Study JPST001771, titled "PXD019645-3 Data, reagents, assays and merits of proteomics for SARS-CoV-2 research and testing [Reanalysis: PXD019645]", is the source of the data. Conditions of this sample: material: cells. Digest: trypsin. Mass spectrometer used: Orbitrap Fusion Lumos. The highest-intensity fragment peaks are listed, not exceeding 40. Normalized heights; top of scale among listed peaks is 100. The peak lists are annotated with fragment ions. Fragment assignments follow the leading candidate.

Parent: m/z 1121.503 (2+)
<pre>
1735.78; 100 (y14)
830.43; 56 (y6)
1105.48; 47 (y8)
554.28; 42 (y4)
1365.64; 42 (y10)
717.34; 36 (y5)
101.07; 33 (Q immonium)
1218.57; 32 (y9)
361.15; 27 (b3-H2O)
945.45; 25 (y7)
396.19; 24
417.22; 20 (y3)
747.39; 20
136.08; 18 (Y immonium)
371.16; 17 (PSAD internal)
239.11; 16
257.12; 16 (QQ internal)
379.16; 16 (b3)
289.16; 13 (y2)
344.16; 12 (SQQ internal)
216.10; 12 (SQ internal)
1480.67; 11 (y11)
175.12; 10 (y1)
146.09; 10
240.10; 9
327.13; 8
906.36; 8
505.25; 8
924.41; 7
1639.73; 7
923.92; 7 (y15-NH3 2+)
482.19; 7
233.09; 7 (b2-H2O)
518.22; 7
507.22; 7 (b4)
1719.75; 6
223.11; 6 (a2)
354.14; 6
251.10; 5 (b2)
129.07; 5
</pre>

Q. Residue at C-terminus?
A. Arginine [R].

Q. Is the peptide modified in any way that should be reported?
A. Modified: yes (carbamidomethylation on C11).

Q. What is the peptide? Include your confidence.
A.
- YSQQPSADFLC[Carbamidomethyl]DIYHQNR [very strong]

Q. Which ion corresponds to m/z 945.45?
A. What appears at m/z 945.45 is y7, namely the last 7 residues (DIYHQNR), charge 1+.

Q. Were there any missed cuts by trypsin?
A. The peptide contains none.

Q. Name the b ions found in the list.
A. b2, b3 and b4.

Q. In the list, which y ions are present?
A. y1, y2, y3, y4, y5, y6, y7, y8, y9, y10, y11 and y14.